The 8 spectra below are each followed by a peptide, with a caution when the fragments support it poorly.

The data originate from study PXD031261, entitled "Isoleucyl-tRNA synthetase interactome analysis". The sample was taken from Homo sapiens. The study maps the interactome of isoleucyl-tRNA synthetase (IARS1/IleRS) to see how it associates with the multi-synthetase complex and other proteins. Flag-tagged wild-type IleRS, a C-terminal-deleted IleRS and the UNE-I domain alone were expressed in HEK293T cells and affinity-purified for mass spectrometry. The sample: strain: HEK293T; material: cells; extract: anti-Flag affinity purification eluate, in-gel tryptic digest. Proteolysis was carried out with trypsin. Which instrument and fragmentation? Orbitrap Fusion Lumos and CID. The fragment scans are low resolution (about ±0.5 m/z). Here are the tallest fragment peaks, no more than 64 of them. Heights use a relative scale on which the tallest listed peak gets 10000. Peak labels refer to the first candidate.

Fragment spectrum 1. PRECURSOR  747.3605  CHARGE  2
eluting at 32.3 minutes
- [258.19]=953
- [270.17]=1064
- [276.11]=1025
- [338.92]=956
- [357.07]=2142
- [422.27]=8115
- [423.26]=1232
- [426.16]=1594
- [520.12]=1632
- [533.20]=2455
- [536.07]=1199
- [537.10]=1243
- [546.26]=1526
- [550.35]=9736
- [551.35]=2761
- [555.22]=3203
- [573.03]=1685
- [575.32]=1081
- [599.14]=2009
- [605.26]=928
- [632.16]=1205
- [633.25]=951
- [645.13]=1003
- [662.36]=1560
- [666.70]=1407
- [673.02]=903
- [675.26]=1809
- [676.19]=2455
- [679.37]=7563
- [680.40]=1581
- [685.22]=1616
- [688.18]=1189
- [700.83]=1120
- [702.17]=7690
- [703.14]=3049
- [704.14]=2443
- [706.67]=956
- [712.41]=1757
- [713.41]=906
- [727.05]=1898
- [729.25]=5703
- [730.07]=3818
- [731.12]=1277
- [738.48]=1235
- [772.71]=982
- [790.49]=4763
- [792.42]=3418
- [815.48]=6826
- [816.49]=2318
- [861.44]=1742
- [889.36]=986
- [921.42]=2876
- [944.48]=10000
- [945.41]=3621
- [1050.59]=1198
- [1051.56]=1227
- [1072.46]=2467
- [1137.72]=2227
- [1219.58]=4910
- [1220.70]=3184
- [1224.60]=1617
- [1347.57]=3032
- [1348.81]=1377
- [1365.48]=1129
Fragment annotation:
m/z 258.19: y2-NH3
m/z 270.17: b2
m/z 357.07: b3
m/z 422.27: y3
m/z 423.26: y3 13C
m/z 426.16: b4-H2O
m/z 550.35: y4
m/z 551.35: y4 13C
m/z 555.22: b5-H2O
m/z 662.36: y5-NH3
m/z 679.37: y5
m/z 680.40: y5 13C
m/z 685.22: b6-NH3
m/z 702.17: b6
m/z 703.14: b6 13C
m/z 738.48: prec-H2O^2+
m/z 792.42: y6
m/z 815.48: b7
m/z 816.49: b7 13C
m/z 921.42: y7
m/z 944.48: b8
m/z 945.41: b8 13C
m/z 1050.59: y8
m/z 1072.46: b9
m/z 1219.58: b10
m/z 1220.70: b10 13C
m/z 1224.60: y10
m/z 1347.57: b11
Rank 1: (+27.99)-QLSSEELEQFQK
Confidence: 0.90
Alternative assignments: n/a

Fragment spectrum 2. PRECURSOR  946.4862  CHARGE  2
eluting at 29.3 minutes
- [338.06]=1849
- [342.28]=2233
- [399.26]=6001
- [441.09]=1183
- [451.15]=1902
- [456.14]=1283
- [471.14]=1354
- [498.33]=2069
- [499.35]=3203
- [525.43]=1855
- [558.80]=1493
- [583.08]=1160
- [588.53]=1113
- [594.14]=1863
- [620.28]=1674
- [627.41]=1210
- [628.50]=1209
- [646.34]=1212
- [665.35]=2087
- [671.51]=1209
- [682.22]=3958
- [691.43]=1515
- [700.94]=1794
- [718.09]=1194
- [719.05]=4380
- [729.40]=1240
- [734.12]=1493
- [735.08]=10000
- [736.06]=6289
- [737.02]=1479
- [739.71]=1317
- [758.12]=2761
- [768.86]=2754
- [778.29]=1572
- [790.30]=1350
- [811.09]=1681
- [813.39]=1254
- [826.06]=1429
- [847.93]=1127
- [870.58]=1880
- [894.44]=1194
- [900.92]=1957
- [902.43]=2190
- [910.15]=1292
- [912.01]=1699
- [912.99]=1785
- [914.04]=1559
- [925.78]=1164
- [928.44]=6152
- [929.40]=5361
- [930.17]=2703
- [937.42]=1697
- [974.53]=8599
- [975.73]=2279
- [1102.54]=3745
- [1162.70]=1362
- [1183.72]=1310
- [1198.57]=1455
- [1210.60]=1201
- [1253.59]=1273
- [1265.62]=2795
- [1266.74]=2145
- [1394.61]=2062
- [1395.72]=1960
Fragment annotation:
m/z 342.28: b3
m/z 399.26: b4
m/z 498.33: b5
m/z 620.28: y6
m/z 627.41: b6
m/z 691.43: y7
m/z 778.29: y8
m/z 790.30: b7
m/z 937.42: prec-H2O^2+
m/z 974.53: y10
m/z 975.73: y10 13C
m/z 1102.54: y11
m/z 1183.72: b11-H2O
m/z 1265.62: y12
m/z 1266.74: y12 13C
m/z 1394.61: y13
m/z 1395.72: y13 13C
Rank 1: (+27.99)-SLIGVEYKPVSATGAEDK
Confidence: 0.90
Alternative assignments: n/a

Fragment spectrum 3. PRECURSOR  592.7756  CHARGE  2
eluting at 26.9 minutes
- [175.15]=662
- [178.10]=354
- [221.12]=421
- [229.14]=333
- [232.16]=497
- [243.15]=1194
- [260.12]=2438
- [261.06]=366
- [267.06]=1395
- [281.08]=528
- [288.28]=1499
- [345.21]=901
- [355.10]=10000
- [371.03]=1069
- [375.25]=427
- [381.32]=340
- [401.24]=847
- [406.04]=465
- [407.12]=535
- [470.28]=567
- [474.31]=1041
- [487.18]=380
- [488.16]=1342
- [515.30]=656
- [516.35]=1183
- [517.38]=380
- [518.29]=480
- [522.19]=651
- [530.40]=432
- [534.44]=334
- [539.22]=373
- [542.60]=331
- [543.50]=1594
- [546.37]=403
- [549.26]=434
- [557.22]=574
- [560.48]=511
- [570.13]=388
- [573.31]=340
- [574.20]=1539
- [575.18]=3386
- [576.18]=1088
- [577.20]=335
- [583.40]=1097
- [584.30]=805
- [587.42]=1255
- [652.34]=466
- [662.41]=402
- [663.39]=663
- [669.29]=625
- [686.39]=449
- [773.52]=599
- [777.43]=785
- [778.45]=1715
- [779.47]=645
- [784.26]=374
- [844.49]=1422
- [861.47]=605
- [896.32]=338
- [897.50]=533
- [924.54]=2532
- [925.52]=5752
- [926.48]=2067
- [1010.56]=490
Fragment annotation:
m/z 175.15: y1
m/z 232.16: a2
m/z 243.15: b2-NH3
m/z 260.12: b2
m/z 288.28: y2
m/z 401.24: y3
m/z 407.12: b3
m/z 516.35: y4
m/z 517.38: y4 13C
m/z 522.19: b4
m/z 543.50: y8^2+
m/z 663.39: y5
m/z 669.29: b5
m/z 778.45: y6
m/z 779.47: y6 13C
m/z 784.26: b6
m/z 897.50: b7
m/z 925.52: y7
m/z 926.48: y7 13C
m/z 1010.56: b8
Rank 1: VC(+57.02)M(+15.99)DFN(+0.98)IIR
Confidence: 0.98
Alternative assignments: n/a

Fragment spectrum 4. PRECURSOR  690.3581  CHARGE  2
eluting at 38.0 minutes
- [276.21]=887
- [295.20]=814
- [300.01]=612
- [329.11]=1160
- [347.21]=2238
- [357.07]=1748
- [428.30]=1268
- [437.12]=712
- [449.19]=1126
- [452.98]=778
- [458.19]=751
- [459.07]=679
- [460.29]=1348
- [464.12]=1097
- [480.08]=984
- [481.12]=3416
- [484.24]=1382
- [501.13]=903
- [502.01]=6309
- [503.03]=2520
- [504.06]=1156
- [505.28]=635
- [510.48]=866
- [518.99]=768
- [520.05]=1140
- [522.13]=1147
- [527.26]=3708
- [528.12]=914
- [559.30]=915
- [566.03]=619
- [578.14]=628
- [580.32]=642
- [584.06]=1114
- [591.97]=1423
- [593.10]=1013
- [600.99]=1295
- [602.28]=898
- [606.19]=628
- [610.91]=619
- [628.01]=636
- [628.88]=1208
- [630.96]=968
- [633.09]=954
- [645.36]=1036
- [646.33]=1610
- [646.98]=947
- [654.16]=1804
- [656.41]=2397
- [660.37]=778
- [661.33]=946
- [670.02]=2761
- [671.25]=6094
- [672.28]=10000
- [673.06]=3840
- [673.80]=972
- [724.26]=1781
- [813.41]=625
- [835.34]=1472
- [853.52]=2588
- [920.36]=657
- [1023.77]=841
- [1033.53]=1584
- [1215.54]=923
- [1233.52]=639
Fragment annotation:
m/z 329.11: a3 or y3-H2O
m/z 347.21: y3
m/z 357.07: b3
m/z 428.30: b4
m/z 460.29: y4
m/z 527.26: b5
m/z 528.12: b5 13C
m/z 656.41: b6
m/z 724.26: y6
m/z 835.34: y7-H2O
m/z 853.52: y7
m/z 920.36: b8
m/z 1023.77: y9
m/z 1033.53: b9
m/z 1215.54: b11-H2O
m/z 1233.52: b11
Rank 1: INEAVEC(+47.98)LLSLK
Confidence: 0.90
Alternative assignments: n/a

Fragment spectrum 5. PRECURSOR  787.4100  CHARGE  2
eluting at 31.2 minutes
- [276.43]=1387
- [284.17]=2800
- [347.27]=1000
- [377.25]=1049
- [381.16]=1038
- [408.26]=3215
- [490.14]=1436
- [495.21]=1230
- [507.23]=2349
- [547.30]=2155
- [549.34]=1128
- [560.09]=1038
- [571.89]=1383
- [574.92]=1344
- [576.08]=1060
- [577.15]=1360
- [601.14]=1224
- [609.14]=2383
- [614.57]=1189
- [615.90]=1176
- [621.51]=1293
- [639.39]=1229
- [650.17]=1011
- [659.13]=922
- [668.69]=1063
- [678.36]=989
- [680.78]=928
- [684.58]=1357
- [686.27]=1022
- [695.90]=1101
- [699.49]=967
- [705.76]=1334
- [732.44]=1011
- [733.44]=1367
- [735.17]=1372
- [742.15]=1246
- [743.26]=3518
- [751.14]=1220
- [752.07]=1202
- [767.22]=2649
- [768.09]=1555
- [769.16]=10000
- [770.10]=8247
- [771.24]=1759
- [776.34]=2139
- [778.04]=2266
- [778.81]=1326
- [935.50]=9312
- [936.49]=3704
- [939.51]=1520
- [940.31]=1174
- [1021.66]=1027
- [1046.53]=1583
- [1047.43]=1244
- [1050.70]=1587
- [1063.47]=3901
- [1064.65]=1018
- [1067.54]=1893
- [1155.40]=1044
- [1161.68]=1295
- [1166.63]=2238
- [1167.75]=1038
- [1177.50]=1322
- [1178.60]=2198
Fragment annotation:
m/z 284.17: b3
m/z 408.26: y3
m/z 507.23: y4
m/z 639.39: b6
m/z 776.34: b7
m/z 935.50: y7
m/z 936.49: y7 13C
m/z 939.51: b8
m/z 1046.53: y8-NH3
m/z 1047.43: y8-NH3 13C
m/z 1063.47: y8
m/z 1064.65: y8 13C
m/z 1067.54: b9
m/z 1166.63: b10
m/z 1167.75: b10 13C
m/z 1177.50: y9
Rank 1: (+27.99)-AALLNQHYQVNFK
Confidence: 0.50
Alternative assignments: n/a

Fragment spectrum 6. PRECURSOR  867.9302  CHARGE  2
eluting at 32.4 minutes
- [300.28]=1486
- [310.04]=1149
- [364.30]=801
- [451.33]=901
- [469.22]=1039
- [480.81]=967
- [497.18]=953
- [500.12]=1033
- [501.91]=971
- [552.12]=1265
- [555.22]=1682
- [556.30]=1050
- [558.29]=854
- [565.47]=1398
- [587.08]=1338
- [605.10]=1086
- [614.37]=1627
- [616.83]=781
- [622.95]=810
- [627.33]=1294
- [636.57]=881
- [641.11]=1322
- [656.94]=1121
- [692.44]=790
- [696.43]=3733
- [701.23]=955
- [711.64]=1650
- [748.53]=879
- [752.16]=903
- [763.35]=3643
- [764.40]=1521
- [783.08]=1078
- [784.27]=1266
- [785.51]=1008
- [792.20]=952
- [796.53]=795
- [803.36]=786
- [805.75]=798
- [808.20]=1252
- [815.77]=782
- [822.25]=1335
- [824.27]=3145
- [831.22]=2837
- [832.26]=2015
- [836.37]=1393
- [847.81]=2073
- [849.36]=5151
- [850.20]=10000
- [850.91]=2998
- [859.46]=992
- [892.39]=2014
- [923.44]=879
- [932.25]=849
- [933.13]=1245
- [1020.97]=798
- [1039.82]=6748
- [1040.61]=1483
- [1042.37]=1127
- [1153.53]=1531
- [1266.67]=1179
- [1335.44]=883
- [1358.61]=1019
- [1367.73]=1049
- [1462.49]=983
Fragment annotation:
m/z 451.33: b4-H2O
m/z 469.22: b4
m/z 555.22: a5
m/z 696.43: b6
m/z 763.35: y6
m/z 764.40: y6 13C
m/z 892.39: y7
m/z 1039.82: y8
m/z 1266.67: y10
m/z 1367.73: y11
Rank 1: (+27.99)-LPETNLFETEETRK
Confidence: 0.40
Alternative assignments: n/a

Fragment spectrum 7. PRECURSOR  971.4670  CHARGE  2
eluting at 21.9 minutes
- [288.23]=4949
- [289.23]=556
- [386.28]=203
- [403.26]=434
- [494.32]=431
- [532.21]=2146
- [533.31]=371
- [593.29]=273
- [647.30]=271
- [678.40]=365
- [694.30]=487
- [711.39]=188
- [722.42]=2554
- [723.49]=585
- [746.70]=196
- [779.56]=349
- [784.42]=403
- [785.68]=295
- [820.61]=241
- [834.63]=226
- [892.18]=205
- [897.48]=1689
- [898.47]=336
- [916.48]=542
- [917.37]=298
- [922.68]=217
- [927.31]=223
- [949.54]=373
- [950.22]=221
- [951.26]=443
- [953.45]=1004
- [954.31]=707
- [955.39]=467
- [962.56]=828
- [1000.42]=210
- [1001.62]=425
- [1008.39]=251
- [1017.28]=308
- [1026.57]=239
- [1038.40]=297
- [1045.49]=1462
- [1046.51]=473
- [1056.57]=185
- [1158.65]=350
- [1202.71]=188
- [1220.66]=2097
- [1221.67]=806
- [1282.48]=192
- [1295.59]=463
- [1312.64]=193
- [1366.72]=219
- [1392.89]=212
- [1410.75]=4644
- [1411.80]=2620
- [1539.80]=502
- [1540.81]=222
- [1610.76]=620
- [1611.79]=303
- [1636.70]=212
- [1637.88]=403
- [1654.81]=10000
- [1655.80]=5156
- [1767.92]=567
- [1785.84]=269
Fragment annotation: none made
Rank 1: unknown

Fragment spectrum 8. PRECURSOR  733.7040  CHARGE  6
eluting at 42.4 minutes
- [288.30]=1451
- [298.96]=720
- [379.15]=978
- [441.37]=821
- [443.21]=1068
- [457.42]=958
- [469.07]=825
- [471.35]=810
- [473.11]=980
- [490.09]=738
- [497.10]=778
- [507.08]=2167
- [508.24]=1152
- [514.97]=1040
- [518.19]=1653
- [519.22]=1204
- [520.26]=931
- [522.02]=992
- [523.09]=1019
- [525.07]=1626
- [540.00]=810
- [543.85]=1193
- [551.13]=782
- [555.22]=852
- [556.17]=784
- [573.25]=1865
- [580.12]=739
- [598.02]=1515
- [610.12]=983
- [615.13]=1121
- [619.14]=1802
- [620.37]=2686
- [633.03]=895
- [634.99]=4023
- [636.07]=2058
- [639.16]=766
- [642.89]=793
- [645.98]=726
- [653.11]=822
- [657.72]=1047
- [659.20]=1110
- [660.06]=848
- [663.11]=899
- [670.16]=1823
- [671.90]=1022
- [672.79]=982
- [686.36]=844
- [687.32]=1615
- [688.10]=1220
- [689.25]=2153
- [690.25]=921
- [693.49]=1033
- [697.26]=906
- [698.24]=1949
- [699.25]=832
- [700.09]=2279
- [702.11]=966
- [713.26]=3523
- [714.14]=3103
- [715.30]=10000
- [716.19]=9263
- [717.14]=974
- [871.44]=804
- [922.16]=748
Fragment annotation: none made
Rank 1: no confident match